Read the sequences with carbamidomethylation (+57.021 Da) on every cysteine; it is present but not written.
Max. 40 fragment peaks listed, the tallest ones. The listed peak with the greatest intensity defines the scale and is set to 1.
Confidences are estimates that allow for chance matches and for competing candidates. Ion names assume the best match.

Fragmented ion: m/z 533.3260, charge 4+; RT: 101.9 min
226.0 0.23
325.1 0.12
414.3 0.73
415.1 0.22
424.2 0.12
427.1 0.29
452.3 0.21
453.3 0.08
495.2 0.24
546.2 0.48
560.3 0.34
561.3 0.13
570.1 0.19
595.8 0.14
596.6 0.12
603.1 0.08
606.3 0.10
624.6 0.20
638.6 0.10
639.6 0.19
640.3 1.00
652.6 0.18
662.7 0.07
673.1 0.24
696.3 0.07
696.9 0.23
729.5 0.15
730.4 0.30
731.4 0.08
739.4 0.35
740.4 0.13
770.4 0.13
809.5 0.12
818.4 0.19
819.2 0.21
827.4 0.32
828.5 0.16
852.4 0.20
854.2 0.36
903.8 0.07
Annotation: y4 (560.3), y6 +GL (730.4), y7 +P (827.4), y7²⁺ (414.3), y11²⁺ (640.3), y12²⁺ +L (696.9), y13²⁺ +F (770.4), y14²⁺ +P (818.4), y14³⁺ (546.2), y15²⁺ +A (854.2), y16²⁺ +V (903.8), y16³⁺ (603.1), b2 +PQ (226.0), b3 +V (325.1), b4 +V (424.2), b5 +A (495.2), b7 +PF (739.4), b8 +L (852.4), b11²⁺ +PKL (595.8), b12²⁺ +L (652.6), b14²⁺ +PG (729.5), b17³⁺ +LYH (624.6), y7-H2O (809.5), y4+i (561.3), y6+i (731.4), b7+i (740.4), y7+i (828.5)
Candidate: PQVVAPFLPKLLPGLYHIK
Probability correct: 99%
PTMs: none; Calculated monoisotopic mass: 2129.2765 Da; Precursor error: -0.8 ppm; Matched intensity: 76%; Cleavages seen: 13 of 18; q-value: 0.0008; Source protein: Elongation factor 3 (tef3, O94489); Species: Schizosaccharomyces pombe; Precursor neutral mass: 2129.275 Da; Residues whose order the peaks leave open: P1-Q2, P9-L11, Y16-H17, I18-K19

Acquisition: The sample under study is from Schizosaccharomyces pombe OY26. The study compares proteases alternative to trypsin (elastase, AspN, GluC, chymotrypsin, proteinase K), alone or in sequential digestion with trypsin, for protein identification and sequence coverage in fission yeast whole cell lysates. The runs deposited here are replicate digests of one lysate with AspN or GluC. The peptides come from proteins digested with Asp-N. Acquired on LTQ Orbitrap Elite with CID. Expect fragment mass errors of up to 0.5 m/z.